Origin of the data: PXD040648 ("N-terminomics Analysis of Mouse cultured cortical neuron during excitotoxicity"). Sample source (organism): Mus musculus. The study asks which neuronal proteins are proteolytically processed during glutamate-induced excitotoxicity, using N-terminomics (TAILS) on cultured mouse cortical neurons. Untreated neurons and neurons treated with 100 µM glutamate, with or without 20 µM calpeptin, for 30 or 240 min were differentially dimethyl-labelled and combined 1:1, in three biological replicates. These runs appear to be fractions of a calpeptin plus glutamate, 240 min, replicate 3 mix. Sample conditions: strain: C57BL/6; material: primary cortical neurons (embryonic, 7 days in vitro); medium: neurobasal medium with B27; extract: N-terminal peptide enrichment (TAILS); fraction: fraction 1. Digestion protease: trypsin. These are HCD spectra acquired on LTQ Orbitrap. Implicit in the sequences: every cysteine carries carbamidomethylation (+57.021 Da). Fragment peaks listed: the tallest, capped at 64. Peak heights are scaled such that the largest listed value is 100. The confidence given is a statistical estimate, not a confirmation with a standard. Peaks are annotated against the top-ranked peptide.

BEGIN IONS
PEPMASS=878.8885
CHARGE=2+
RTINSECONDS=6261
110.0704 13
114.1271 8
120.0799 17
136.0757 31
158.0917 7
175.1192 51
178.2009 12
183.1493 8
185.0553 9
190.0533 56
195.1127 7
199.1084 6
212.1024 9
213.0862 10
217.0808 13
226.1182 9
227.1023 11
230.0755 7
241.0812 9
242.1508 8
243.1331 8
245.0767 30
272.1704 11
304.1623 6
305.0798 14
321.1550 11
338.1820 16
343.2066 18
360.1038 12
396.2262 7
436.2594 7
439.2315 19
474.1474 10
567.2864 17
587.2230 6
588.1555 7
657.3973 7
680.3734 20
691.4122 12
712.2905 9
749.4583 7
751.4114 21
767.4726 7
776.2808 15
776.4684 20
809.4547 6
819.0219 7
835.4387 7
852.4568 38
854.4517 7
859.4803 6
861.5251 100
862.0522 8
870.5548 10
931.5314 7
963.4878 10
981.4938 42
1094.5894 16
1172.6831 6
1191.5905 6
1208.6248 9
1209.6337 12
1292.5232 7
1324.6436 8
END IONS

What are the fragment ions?
175.1192	y1+
338.1820	y2+
439.2315	y3+
567.2864	y4+
680.3734	y5+
751.4114	y6+
852.4568	y7+
981.4938	y8+
1094.5894	y9+
1208.6248	y10+
190.0533	b1+
305.0798	b2+
776.2808	b6+
158.0917	y1-NH3+
321.1550	y2-NH3+
835.4387	y7-NH3+
963.4878	y8-H2O+
1191.5905	y10-NH3+
241.0812	b2-CH4SO+
217.0808	int. DE-CO
230.0755	int. DN
242.1508	int. LQ
243.1331	int. LE
245.0767	int. DE
360.1038	int. DED
474.1474	int. DEDN
136.0757	imm. Y
1209.6337	y10+ iso1

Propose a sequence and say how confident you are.
1) (+42.01)-M(+15.99)DEDNLETALQTYR	99%

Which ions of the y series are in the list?
y1, y2, y3, y4, y5, y6, y7, y8, y9 and y10.

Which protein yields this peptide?
Zinc finger CCCH-type with G patch domain-containing protein (Zgpat, Q8VDM1), residues 1 to 14.

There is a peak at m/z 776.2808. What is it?
The peak at m/z 776.2808 comes from b6+, that is, the first 6 residues (MDEDNL), charge 1+.